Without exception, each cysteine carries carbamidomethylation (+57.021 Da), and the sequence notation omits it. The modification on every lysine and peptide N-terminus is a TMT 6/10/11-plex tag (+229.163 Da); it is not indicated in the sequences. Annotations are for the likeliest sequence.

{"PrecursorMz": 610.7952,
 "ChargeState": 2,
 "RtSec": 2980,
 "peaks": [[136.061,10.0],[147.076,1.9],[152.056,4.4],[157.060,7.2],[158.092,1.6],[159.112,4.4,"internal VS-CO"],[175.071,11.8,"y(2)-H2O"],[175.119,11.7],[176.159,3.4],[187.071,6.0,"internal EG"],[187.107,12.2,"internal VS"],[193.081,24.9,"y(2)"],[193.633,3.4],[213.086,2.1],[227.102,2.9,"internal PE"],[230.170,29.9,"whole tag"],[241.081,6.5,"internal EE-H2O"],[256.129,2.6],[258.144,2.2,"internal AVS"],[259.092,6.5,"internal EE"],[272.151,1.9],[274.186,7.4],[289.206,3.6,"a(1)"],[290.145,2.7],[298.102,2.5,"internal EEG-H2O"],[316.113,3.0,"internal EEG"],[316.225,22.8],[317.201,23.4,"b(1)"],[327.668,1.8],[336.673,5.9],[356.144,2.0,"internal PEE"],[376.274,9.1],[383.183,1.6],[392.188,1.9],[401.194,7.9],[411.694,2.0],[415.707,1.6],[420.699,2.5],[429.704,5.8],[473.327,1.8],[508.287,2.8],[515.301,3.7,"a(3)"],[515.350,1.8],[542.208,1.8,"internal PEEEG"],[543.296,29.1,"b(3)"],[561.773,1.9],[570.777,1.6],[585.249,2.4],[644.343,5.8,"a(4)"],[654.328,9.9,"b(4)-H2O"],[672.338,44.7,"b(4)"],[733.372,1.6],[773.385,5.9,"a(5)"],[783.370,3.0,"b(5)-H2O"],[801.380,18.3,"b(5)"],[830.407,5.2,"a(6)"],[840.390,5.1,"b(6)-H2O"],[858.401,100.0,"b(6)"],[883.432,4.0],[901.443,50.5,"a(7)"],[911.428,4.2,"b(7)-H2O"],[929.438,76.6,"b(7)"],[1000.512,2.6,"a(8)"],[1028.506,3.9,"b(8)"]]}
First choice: SPEEEGAVSS
Conf.: very strong, 99%
Chemical formula: C47[13C]4H82N11[15N]O22
Matched intensity: 78%
Bond coverage: 7 of 9
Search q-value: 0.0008
Protein match: Serine/arginine-rich splicing factor 2 (SRSF2, Q01130)
Residues: 212-221
Protein's organism: Homo sapiens
Precursor neutral mass: 1219.576 Da
Order not shown by the fragments: P2-E3

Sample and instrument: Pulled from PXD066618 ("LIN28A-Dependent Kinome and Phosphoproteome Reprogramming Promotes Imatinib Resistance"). The sample was taken from Homo sapiens. SP3 cleanup, LysC/trypsin digestion, TMT-11plex labelling with pervanadate-treated pTyr booster channel; SH2-superbinder pTyr enrichment then Ti4+-IMAC pSer/pThr enrichment; high-pH reversed-phase fractionation; nanoLC C18 on a Q Exactive Plus in DDA mode. The digest was prepared with trypsin. Tandem mass spectra were obtained on Q Exactive Plus by means of HCD fragmentation.